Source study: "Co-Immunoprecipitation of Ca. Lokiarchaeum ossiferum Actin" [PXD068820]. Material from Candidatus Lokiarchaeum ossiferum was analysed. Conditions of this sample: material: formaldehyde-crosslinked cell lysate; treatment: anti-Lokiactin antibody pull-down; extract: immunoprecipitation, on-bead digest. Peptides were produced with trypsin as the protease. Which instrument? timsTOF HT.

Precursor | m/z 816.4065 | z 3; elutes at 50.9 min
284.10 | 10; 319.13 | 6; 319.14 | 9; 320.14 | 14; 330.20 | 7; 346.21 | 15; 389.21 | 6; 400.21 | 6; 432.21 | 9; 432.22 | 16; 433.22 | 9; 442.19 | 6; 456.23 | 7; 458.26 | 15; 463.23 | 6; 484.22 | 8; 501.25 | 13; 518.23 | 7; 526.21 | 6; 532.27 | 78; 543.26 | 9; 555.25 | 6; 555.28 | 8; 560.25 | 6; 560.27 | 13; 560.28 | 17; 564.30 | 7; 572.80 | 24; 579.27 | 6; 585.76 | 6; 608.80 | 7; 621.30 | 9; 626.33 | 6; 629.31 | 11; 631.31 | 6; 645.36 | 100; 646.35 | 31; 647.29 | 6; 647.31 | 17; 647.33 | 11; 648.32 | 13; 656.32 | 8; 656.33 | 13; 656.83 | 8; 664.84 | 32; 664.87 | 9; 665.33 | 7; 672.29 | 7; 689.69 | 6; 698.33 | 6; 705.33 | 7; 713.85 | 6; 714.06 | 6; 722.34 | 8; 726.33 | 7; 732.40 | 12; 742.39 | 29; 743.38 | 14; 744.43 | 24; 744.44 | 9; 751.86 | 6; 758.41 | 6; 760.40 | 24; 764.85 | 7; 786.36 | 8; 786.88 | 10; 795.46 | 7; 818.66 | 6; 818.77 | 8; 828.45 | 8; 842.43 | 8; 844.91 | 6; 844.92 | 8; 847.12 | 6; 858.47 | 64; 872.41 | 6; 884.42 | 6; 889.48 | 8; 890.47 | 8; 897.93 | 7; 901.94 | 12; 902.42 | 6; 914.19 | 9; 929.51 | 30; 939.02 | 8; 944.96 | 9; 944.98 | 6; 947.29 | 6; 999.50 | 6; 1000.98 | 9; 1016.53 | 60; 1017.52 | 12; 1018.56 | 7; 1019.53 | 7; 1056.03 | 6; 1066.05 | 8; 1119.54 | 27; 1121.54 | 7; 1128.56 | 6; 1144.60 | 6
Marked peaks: -
Peptide candidates: not identified